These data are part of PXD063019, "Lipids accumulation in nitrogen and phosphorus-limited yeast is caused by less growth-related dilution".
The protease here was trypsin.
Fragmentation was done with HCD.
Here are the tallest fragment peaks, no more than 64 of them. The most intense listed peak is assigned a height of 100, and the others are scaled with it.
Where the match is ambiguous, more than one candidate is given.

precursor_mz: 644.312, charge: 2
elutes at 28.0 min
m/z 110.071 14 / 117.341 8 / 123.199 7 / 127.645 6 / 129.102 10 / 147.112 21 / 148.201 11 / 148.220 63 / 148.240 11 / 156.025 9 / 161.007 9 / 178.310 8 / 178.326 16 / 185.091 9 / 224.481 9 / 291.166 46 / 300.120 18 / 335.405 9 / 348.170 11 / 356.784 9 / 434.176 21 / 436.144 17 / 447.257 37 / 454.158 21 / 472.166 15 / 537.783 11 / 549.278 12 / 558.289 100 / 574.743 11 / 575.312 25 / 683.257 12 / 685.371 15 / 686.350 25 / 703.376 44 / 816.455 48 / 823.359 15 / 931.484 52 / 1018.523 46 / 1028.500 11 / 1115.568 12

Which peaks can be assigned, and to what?
m/z 129.10: y1-H2O
m/z 147.11: y1
m/z 185.09: int PS
m/z 291.17: y3
m/z 300.12: int PSD
m/z 447.26: y5
m/z 454.16: b5-H2O
m/z 472.17: b5
m/z 549.28: y11-H2O++
m/z 558.29: y11++
m/z 575.31: y6
m/z 686.35: y7-NH3
m/z 703.38: y7
m/z 816.46: y8
m/z 823.36: b8-H2O
m/z 931.48: y9
m/z 1018.52: y10
m/z 1115.57: y11

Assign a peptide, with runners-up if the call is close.
DGPSDIQQGVGSK [99%]